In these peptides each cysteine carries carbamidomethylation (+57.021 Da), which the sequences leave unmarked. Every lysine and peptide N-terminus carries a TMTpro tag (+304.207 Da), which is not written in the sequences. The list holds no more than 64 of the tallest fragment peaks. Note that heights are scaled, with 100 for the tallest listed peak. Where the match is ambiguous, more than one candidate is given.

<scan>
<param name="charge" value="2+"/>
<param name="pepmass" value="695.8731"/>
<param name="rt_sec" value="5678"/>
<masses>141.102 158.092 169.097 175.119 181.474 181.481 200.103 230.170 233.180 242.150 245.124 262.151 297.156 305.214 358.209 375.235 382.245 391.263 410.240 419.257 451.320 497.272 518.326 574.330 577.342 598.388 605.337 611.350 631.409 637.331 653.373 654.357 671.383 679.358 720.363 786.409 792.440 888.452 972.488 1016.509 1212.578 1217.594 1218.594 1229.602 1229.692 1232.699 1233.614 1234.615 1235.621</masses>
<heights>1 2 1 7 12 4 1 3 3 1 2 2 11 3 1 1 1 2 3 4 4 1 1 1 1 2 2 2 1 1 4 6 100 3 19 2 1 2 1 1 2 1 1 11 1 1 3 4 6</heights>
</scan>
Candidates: {"NWDPAQLSR": "high, 99%"}
Share of listed intensity explained: 72%; Backbone bonds with an ion: 8 of 8; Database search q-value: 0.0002; Order taken from the database: none
Matched peaks:
  671.383 y6
  720.363 b3
  297.156 int. PAQ
  175.119 y1
  654.357 y6-17
  419.257 b1
  653.373 y6-18
  305.214 whole tag
  410.240 int. PAQL
  888.452 b5
  245.124 y2-17
  158.092 y1-17
  605.337 b2
  262.151 y2
  391.263 a1
  786.409 y7
  574.330 y5
  497.272 int. PAQLS
  169.097 int. PA
  200.103 int. AQ
  375.235 y3
  358.209 y3-17
  972.488 y8
  1016.509 b6
  577.342 a2
  141.102 int. PA-28
  242.150 int. QL

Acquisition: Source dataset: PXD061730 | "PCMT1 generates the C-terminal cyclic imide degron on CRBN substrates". Species in the dataset: Homo sapiens and Mus musculus. Conditions of this sample: run type: fraction series; material: hippocampus; tmt channels: wild type and Crbn knockout mice (4 each); fraction: 10. The proteins had been digested by trypsin. Spectra were recorded on Orbitrap Eclipse using HCD fragmentation.